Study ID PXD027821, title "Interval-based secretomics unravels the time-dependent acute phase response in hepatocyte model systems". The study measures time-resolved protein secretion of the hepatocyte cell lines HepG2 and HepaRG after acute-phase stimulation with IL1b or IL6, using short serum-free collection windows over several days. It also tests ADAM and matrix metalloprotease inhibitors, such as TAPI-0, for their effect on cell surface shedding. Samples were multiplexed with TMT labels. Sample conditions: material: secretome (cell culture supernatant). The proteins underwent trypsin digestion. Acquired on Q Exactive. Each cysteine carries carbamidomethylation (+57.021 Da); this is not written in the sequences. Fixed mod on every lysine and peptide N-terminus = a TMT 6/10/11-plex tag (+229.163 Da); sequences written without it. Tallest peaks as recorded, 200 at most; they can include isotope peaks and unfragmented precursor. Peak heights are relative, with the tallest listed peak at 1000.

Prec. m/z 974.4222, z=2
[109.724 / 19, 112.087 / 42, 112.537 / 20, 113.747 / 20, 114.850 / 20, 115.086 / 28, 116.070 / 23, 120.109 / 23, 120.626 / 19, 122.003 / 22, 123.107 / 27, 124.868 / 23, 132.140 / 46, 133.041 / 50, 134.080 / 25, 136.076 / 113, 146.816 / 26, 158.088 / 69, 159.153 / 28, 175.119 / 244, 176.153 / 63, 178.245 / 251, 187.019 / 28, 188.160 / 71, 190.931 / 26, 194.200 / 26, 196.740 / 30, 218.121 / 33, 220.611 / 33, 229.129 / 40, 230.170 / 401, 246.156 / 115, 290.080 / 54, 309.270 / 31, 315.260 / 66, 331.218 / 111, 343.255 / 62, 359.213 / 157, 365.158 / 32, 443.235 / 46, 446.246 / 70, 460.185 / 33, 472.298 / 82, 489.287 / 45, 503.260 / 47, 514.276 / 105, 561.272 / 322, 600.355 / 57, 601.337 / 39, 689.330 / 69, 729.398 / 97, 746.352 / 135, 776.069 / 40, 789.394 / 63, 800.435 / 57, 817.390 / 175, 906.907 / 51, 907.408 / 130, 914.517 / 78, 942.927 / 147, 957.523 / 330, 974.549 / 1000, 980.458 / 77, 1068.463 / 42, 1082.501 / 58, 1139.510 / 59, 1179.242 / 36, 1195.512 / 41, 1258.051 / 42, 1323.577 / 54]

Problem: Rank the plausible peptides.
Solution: ESDQGAYTCEAM(ox)NAR (very high)

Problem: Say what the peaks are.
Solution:
y1: 175.119
y2: 246.156
b1: 359.213
b2: 446.246
b3: 561.272
b4: 689.330
b5: 746.352
b6: 817.390
b7: 980.458
y2-NH3: 229.129
y4-CH4SO: 443.235
y5-CH4SO: 514.276
y11-CH4SO: 1195.512
y12-CH4SO: 1323.577
a1: 331.218
a6: 789.394
imm. R-NH3: 112.087
imm. Y: 136.076
cleaved tag: 230.170

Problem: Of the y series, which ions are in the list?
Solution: y1 and y2.

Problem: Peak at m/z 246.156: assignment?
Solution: The ion observed at m/z 246.156 is y2. It represents the last 2 residues (AR), charge 1+.

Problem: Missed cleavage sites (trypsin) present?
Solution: None present.